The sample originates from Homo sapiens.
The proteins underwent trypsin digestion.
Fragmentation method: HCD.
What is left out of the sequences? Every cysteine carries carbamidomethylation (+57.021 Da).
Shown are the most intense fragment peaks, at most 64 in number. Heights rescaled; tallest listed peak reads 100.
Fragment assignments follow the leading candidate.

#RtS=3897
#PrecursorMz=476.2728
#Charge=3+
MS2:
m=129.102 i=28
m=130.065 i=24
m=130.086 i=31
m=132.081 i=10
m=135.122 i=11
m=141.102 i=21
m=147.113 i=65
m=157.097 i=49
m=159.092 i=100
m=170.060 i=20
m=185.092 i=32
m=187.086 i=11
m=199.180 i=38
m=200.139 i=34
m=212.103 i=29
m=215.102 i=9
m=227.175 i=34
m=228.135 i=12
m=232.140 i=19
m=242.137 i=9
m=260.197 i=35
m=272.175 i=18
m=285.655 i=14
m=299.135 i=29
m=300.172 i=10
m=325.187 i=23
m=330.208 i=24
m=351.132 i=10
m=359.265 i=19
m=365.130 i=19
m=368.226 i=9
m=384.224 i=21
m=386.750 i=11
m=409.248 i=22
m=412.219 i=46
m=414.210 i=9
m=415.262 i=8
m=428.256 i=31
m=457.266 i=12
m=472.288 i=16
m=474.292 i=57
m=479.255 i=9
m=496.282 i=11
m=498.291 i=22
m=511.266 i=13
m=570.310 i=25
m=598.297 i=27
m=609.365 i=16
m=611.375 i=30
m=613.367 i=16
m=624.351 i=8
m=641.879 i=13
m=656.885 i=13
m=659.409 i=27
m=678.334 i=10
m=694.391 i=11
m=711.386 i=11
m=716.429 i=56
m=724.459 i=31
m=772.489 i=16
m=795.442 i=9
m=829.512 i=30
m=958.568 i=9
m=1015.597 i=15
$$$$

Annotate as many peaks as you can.
y1+ +K = 147.113; y2+ +L = 260.197; y3+ +V = 359.265; y4+ +D = 474.292; y5+ +K(gg) = 716.429; y6+ +L = 829.512; y6++ = 415.262; y7+ +W = 1015.597; b2+ +SP = 185.092; b3+ +N = 299.135; b4+ +L = 412.219; b5+ +W = 598.297; b6+ +L = 711.386; y1-H2O+ = 129.102; y1-NH3+ = 130.086; y4-NH3+ = 457.266; a2+ = 157.097; a4+ = 384.224; a5+ = 570.310; internal NL-CO = 200.139; internal PN = 212.103; internal DV = 215.102; internal NL = 228.135; internal LW-CO = 272.175; internal LW = 300.172; internal PNL = 325.187; internal NLW = 414.210; internal PNLW = 511.266; internal PNLWL = 624.351; imm. W = 159.092

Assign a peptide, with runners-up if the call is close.
SPNLWLK(gg)DVLK
Confidence: 99%

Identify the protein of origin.
DNA-dependent protein kinase catalytic subunit (PRKDC, P78527), residues 1203 to 1213.